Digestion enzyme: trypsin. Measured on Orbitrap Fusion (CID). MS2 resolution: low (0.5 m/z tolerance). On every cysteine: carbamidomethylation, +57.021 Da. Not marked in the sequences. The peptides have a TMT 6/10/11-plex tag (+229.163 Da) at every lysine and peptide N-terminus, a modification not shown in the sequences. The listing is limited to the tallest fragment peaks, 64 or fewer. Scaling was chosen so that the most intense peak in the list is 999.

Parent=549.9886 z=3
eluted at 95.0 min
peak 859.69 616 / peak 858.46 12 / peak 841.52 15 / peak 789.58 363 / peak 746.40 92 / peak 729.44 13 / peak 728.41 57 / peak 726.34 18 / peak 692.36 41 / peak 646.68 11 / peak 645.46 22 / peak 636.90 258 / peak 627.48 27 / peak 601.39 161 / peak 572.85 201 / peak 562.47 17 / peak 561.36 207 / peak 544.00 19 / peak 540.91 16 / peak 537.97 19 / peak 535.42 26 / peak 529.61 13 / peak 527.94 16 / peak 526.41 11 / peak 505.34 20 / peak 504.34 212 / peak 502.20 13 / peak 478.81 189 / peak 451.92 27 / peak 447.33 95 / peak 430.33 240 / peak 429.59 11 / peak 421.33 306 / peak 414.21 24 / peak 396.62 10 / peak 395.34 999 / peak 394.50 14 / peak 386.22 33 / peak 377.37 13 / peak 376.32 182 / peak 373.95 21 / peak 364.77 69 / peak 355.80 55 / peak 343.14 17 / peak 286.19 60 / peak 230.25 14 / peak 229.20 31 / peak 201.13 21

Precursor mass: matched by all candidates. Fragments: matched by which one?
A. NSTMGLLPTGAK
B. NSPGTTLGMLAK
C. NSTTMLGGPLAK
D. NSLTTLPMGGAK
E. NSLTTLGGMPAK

The answer is NSLTTLPMGGAK, option D. Matched b and y ions per candidate: 3 for A, 3 for B, 3 for C, 13 for D and 10 for E.

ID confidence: 0.99
Matched peaks: y1 (376.32), y2 (447.33), y3 (504.34), y4 (561.36), y5 (692.36), y6 (789.58), y6^2+ (395.34), y7^2+ (451.92), b4 (645.46), b5 (746.40), b6 (859.69), b7^2+ (478.81), b9^2+ (572.85), b10^2+ (601.39), b11^2+ (636.90), y6-H2O^2+ (386.22), b2-NH3 (414.21), b5-H2O (728.41), b6-H2O^2+ (421.33), b8-H2O^2+ (535.42), b6^2+ or y2-NH3 (430.33), y1 isotope (377.37), y3 isotope (505.34), y4 isotope (562.47), b5-H2O isotope (729.44)